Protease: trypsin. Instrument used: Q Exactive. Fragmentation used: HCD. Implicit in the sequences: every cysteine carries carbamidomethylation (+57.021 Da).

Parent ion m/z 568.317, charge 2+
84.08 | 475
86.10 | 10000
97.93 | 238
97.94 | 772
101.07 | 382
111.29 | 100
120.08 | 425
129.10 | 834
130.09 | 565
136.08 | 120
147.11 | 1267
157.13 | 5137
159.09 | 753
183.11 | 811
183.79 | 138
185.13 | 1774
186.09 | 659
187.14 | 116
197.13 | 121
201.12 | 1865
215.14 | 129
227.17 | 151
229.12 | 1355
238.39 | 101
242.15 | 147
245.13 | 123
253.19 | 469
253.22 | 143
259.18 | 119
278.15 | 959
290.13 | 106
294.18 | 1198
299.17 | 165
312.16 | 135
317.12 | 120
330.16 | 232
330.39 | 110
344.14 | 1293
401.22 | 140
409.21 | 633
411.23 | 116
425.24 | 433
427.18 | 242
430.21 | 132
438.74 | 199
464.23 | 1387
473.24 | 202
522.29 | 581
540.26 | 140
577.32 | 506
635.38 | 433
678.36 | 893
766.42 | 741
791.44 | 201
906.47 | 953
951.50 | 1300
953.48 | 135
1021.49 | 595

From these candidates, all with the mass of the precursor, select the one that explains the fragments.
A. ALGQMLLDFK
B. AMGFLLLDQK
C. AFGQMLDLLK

The answer is A, ALGQMLLDFK. The counts of b and y ions that match are 9 for A, 1 for B and 1 for C.

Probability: 0.90
Matched peaks: L/I immonium (86.10), a2 (157.13), int(LD-CO) (201.12), b2 (185.13), int(LD) (229.12), y8 (951.50), y1 (147.11), y2 (294.18), y1-H2O (129.10), y6 (766.42), int(GQ) (186.09), y3 (409.21), y4 (522.29), y1-NH3 (130.09), K-NH3 immonium (84.08), y5 (635.38), F immonium (120.08), Q immonium (101.07), int(MLLD) (473.24), y7-H2O^2 (438.74), int(LGQ) (299.17), int(LL) (227.17), b3 (242.15), int(LGQM) (430.21), int(ML) (245.13)